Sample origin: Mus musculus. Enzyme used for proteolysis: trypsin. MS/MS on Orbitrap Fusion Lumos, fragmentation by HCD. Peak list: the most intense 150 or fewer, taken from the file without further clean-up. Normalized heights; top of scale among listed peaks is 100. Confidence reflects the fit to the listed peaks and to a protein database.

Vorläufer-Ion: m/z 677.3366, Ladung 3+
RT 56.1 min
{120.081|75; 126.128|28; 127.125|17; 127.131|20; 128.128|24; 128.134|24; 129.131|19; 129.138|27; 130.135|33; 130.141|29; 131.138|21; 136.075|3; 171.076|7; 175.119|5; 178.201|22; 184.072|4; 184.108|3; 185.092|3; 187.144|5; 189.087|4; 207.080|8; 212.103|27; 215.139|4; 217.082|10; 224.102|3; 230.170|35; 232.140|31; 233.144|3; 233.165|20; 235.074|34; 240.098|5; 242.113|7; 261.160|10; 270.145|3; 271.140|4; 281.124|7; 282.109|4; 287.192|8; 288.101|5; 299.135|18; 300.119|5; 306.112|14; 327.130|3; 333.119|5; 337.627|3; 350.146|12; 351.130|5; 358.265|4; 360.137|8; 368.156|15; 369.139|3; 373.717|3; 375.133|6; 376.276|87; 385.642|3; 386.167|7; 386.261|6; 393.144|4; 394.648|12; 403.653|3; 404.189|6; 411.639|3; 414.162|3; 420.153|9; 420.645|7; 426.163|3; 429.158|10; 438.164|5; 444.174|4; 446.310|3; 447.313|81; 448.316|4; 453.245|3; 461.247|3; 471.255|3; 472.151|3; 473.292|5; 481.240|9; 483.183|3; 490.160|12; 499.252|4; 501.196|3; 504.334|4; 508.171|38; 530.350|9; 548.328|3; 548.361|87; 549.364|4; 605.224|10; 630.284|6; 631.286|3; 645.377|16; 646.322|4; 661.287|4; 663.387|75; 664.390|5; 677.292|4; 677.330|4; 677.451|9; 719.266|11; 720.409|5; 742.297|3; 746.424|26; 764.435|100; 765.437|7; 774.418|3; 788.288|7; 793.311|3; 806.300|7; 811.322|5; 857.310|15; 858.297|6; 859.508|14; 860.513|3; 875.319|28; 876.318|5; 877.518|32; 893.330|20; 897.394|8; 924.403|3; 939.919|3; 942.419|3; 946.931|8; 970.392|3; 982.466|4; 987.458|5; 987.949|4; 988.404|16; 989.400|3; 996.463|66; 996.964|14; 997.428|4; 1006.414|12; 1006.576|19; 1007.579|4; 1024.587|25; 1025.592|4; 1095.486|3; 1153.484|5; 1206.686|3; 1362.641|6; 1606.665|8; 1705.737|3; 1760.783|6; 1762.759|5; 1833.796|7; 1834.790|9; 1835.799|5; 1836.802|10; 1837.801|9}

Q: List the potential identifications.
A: M(ox)SASDPNSSIFLTDTAK(tmt) - 0.99

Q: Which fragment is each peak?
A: 120.081 = immonium F | 126.128 = reporter | 127.125 = reporter | 127.131 = reporter | 128.128 = reporter | 128.134 = reporter | 129.131 = reporter | 129.138 = reporter | 130.135 = reporter | 130.141 = reporter | 131.138 = reporter | 171.076 = b2-CH4SO | 184.108 = int. PN-CO | 187.144 = int. LT-CO | 189.087 = int. TD-CO | 207.080 = a2 | 212.103 = int. PN | 215.139 = int. LT | 217.082 = int. TD | 230.170 = whole tag | 233.165 = int. IF-CO | 235.074 = b2 | 242.113 = b3-CH4SO | 261.160 = int. IF | 281.124 = int. PNS-H2O | 282.109 = int. SDP-H2O | 288.101 = b3-H2O | 299.135 = int. PNS | 300.119 = int. SDP | 306.112 = b3 | 327.130 = int. DPN | 358.265 = y1-H2O | 373.717 = y5-H2O^2+ | 375.133 = b4-H2O | 376.276 = y1 | 386.167 = int. PNSS | 393.144 = b4 | 414.162 = int. SDPN | 444.174 = b5-CH4SO | 447.313 = y2 | 448.316 = y2 isotope | 490.160 = b5-H2O | 499.252 = int. PNSSI | 508.171 = b5 | 530.350 = y3-H2O | 548.361 = y3 | 549.364 = y3 isotope | 605.224 = b6 | 645.377 = y4-H2O | 646.322 = int. PNSSIF | 663.387 = y4 | 664.390 = y4 isotope | 719.266 = b7 | 742.297 = b8-CH4SO | 746.424 = y5-H2O | 764.435 = y5 | 765.437 = y5 isotope | 788.288 = b8-H2O | 806.300 = b8 | 859.508 = y6-H2O | 860.513 = y6-H2O isotope | 875.319 = b9-H2O | 876.318 = b9-H2O isotope | 877.518 = y6 | 893.330 = b9 | 942.419 = b10-CH4SO | 988.404 = b10-H2O | 989.400 = b10-H2O isotope | 1006.414 = b10 | 1006.576 = y7-H2O | 1007.579 = y7-H2O isotope | 1024.587 = y7 | 1025.592 = y7 isotope | 1153.484 = b11 | 1206.686 = y9-H2O

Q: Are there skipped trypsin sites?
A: Count: 0.

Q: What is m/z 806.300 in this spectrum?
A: The peak at m/z 806.300 is assigned to b8, which represents the first 8 residues (MSASDPNS), charge 1+.

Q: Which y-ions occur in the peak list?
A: y1, y2, y3, y4, y5, y6 and y7.

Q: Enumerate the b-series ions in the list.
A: b2, b3, b4, b5, b6, b7, b8, b9, b10 and b11.